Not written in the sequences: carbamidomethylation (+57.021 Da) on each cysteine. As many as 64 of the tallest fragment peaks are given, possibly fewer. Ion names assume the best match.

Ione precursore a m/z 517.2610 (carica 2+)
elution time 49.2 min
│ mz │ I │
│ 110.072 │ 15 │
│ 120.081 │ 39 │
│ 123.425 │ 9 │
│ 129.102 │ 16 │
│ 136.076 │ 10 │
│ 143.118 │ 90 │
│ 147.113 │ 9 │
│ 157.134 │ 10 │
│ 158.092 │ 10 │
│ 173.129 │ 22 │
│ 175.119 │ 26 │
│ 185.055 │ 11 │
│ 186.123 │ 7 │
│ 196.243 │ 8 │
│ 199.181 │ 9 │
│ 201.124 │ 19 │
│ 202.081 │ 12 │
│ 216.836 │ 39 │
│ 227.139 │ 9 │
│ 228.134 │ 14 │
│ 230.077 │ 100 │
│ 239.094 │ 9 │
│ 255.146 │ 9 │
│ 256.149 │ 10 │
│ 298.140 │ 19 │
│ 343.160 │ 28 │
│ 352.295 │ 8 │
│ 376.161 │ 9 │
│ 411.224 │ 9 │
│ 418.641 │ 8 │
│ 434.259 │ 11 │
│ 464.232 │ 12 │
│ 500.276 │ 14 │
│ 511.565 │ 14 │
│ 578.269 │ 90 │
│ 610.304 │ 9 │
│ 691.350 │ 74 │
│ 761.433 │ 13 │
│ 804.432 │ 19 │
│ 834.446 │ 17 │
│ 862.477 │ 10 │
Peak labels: 230.077: b2; 578.269: y4; 691.350: y5; 343.160: b3; 175.119: y1; 804.432: y6; 228.134: internal-NL; 202.081: a2; 464.232: y3; 158.092: y1-NH3; 376.161: y2-NH3
Peptide call: DNLLNAW[Dioxidation]R
Posterior probability: 0.90
Modified residues: dioxidation on W7
Elemental formula: C44H68N14O15
Intensity explained: 45%
Cleavages seen: 5 of 7
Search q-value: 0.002
Measured neutral mass: 1032.507 Da
Order not shown by the fragments: D1-N2, A6-W7

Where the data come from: Derived from Homo sapiens. Proteins were cut into peptides with trypsin. The instrument was Q Exactive, and the fragmentation method was HCD.